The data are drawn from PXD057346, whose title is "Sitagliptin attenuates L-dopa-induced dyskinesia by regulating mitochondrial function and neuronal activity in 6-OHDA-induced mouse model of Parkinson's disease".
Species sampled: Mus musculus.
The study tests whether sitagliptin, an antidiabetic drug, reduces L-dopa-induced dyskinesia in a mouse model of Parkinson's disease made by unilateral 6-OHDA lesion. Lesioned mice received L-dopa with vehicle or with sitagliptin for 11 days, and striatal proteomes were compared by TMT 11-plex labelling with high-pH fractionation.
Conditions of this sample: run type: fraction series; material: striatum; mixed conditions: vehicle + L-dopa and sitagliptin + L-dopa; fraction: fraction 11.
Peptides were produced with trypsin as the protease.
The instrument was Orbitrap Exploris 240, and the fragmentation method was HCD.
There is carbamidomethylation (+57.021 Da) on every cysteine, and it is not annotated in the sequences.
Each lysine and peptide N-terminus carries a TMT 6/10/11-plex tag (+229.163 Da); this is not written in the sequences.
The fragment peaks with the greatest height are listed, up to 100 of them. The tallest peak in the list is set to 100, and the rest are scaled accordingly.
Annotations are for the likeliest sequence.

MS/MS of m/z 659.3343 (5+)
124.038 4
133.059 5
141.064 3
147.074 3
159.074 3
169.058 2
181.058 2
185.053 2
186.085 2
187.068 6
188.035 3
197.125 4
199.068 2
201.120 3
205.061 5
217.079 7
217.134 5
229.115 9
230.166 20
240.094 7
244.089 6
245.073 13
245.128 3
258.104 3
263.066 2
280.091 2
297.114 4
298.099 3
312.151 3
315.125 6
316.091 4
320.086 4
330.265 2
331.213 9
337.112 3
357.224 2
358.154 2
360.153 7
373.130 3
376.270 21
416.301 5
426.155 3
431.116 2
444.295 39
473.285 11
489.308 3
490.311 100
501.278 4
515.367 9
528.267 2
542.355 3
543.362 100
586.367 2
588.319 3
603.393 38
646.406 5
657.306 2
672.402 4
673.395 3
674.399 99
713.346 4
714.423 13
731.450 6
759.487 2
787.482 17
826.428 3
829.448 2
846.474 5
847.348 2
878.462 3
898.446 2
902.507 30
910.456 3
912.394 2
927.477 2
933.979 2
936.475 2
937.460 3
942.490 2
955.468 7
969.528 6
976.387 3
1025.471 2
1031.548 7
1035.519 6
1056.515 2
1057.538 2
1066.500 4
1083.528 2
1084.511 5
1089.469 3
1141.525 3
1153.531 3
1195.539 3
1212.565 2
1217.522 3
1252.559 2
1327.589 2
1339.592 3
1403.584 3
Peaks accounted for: 159.07 GE-CO internal, 169.06 GE-H2O internal, 186.09 QG internal, 187.07 GE internal, 201.12 LD-CO internal, 205.06 GM[Oxidation] internal, 217.08 DE-CO internal, 217.13 ML-CO internal, 229.12 LD internal, 230.17 intact tag, 240.09 EQ-H2O internal, 244.09 DQ internal, 245.07 DE internal, 245.13 ML internal, 258.10 EQ internal, 263.07 M[Oxidation]D internal, 297.11 EQG-H2O internal, 315.13 EQG internal, 320.09 GM[Oxidation]D internal, 331.21 b_1+, 358.15 LDE internal, 360.15 MLD internal, 373.13 DEQ internal, 376.27 y_1+, 416.30 a_2+, 444.30 b_2+, 473.29 y_2-NH3+, 490.31 y_2+, 515.37 a_3+, 528.27 ERIE internal, 543.36 b_3+, 586.37 y_3-NH3+, 603.39 y_3+, 646.41 a_4+, 674.40 b_4+, 714.42 y_4-NH3+, 731.45 y_4+, 759.49 a_5+, 787.48 b_5+, 829.45 y_5-NH3+, 846.47 y_5+, 878.46 y_13-CH4SO++, 902.51 b_6+, 910.46 y_13++, 927.48 b_14-H2O++, 936.48 b_14++, 1031.55 b_7+, 1057.54 b_16++
Best candidate: TLVMLDEQGEQLERIEEGM[Oxidation]DQINK
Estimated probability: 99%
Modifications: oxidation on M19
Calculated mass: 3291.6732 Da
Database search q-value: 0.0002
Protein match: Synaptosomal-associated protein 25 (Snap25, P60879)
Organism: Mus musculus
Measured neutral mass: 3291.635 Da